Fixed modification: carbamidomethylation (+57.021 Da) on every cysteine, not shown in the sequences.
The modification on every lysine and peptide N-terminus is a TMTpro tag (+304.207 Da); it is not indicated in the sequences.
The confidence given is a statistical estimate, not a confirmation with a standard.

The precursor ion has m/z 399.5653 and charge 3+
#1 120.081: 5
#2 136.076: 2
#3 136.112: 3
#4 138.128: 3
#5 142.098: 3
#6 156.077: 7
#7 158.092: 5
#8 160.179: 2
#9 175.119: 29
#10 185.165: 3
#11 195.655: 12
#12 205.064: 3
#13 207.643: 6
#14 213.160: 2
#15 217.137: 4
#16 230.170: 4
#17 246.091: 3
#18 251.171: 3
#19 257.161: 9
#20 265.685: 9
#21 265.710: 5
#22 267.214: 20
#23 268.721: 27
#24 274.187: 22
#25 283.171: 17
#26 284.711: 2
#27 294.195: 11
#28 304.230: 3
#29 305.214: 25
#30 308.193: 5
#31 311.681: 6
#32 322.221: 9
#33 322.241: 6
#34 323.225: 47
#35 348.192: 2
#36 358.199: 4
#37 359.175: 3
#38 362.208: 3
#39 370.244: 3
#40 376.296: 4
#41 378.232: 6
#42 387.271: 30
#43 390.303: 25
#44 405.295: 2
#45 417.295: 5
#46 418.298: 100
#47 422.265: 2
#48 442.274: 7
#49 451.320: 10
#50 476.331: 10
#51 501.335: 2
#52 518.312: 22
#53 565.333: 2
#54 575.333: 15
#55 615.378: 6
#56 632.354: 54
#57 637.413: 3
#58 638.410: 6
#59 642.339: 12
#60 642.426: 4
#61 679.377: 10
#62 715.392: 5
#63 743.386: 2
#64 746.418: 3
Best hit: IM[+15.9949]GGMIVR (99%)
Mods: oxidation on M2 | Calculated monoisotopic mass: 1195.6742 Da | Bonds covered: 7 of 7 | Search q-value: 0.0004 | Species: Mus musculus | Peptide ends: one end was not made by the enzyme | Residues the ladder does not order: none
Fragment ions: b1 at 418.298; y6 at 632.354; y3 at 387.271; y1 at 175.119; a1 at 390.303; cleaved tag at 305.214; y4 at 518.312; y2 at 274.187; y5 at 575.333; b4 at 679.377; y2-NH3 at 257.161; prec-CH4SO+++ at 378.232; b4-CH4SO at 615.378; y1-NH3 at 158.092; y7-CH4SO at 715.392; y3-NH3 at 370.244; b5-CH4SO at 746.418; int GGM at 246.091; int IV-CO at 185.165; int GGMI at 359.175; int M[+15.9949]G at 205.064; b2 at 565.333; int IV at 213.160; b2-CH4SO at 501.335

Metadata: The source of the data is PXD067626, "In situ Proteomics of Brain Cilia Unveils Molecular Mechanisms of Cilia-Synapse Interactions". Biological source: Mus musculus. The sample: extract: streptavidin-enriched biotinylated proteins; fraction: fraction 11. Digest: trypsin. Fragmented using HCD.